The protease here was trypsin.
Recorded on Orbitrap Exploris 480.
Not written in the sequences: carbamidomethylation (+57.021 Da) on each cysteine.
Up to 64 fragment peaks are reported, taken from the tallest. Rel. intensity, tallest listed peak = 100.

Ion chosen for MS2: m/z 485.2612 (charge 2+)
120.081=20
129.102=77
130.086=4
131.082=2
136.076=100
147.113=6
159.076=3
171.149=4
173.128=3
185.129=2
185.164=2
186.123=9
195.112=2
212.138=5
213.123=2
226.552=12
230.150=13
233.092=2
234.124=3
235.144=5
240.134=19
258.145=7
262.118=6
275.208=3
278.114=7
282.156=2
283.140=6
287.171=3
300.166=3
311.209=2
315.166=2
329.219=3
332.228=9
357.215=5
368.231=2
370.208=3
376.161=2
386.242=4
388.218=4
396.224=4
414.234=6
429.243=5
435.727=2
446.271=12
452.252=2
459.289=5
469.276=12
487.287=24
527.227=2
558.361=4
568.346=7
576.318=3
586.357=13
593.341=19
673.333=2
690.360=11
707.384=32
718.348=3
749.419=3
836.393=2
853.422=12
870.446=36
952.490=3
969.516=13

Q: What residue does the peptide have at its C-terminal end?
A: K (lysine).

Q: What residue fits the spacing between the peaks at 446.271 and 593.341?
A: Peak-to-peak difference 147.070; matches phenylalanine (F), residue mass 147.068.

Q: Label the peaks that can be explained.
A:
  147.113 y1
  275.208 y2
  332.228 y3
  446.271 y4
  593.341 y5
  707.384 y6
  870.446 y7
  435.727 y7^2
  129.102 y1-H2O
  130.086 y1-NH3
  429.243 y4-NH3
  576.318 y5-NH3
  690.360 y6-NH3
  853.422 y7-NH3
  235.144 a2
  969.516 parent
  186.123 internal-GK
  234.124 internal-NF-CO
  262.118 internal-NF
  278.114 internal-YN
  300.166 internal-NGK
  376.161 internal-NFN
  120.081 imm. F
  136.076 imm. Y

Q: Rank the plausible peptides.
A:
1. VYNFNGKK - confident

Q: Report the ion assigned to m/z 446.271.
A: m/z 446.271 is labelled y4, which refers to the last 4 residues (NGKK), charge 1+.